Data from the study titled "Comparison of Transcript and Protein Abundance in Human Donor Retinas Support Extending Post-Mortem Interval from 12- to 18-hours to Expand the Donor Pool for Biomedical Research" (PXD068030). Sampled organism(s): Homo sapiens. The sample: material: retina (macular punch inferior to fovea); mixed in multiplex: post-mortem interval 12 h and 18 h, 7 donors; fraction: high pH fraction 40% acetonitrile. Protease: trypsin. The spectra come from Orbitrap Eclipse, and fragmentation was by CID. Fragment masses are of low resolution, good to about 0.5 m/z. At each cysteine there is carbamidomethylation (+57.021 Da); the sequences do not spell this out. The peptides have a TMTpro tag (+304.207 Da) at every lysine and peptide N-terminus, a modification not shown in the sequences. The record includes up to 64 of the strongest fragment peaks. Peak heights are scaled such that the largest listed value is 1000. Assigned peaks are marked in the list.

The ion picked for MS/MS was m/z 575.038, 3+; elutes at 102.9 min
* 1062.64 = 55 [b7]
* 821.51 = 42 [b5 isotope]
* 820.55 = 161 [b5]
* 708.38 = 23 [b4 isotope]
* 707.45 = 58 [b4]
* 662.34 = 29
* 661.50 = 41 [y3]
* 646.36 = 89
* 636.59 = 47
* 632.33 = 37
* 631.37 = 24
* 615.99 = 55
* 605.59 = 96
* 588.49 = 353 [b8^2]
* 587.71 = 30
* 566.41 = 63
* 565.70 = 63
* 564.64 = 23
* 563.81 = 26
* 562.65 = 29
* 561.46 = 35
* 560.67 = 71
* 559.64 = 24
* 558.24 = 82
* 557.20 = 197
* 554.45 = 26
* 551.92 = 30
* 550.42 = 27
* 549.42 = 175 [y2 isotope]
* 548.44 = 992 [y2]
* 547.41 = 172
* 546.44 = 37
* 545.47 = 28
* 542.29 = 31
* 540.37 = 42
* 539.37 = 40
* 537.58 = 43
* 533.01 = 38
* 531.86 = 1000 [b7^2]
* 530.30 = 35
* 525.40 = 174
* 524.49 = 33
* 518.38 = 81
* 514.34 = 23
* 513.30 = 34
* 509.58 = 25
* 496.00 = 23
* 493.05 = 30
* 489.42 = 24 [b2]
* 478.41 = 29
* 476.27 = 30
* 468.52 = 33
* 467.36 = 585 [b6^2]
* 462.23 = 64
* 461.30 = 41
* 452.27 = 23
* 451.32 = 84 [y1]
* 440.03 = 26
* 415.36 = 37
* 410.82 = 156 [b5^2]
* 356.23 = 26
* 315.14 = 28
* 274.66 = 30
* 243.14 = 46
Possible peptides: {"ALFALLEIPK": "secure, 99%"}
Monoisotopic mass: 1722.0941 Da
Cleavages seen: 7 of 9
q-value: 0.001
Protein: Protein furry homolog-like (FRYL, O94915)
Protein positions: 715-724